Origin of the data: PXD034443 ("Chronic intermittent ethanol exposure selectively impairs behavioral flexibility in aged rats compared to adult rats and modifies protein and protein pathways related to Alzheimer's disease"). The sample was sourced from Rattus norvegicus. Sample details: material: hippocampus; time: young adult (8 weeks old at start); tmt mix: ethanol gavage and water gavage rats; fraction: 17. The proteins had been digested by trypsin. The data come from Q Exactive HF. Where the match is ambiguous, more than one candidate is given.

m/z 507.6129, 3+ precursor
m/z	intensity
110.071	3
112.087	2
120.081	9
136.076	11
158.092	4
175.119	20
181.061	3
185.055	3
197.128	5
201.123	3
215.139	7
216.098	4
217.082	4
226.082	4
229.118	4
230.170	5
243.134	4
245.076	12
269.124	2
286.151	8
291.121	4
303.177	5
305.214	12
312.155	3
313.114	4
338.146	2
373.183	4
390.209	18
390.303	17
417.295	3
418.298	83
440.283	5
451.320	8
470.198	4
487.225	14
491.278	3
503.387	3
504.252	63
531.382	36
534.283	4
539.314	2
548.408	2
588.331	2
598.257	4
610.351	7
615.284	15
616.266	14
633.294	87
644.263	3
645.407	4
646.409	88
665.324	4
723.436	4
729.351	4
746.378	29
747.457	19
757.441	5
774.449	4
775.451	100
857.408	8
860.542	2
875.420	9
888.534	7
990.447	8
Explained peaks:
112.087: immonium R-NH3
158.092: y1-NH3
175.119: y1
201.123: ID-CO internal
215.139: EL-CO internal
216.098: SQ internal
217.082: DE-CO internal
229.118: ID internal
243.134: EL internal
245.076: DE internal
286.151: y2-NH3
303.177: y2
305.214: cleaved tag
373.183: y3-NH3
390.209: y3
390.303: a1
418.298: b1
487.225: y4-NH3
503.387: a2
504.252: y4
531.382: b2
615.284: y5-H2O
616.266: y5-NH3
633.294: y5
646.409: b3
729.351: y6-NH3
746.378: y6
747.457: a4
757.441: b4-H2O
775.451: b4
857.408: y7-H2O
860.542: a5
875.420: y7
888.534: b5
990.447: y8
Rank 1: [TMTpro]-LIDELENSQR
P(correct): 99%
Other candidates: n/a
Formula: C58[13C]7H110N16[15N]2O23
Precursor mass error: +0.1 ppm
Explained intensity: 86%
Backbone bonds with an ion: 9 of 9
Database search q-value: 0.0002
Protein match: Kinesin-like protein KIF21B (Kif21b, F1M5N7)
Taxon: Rattus norvegicus
Residues the ladder does not order: none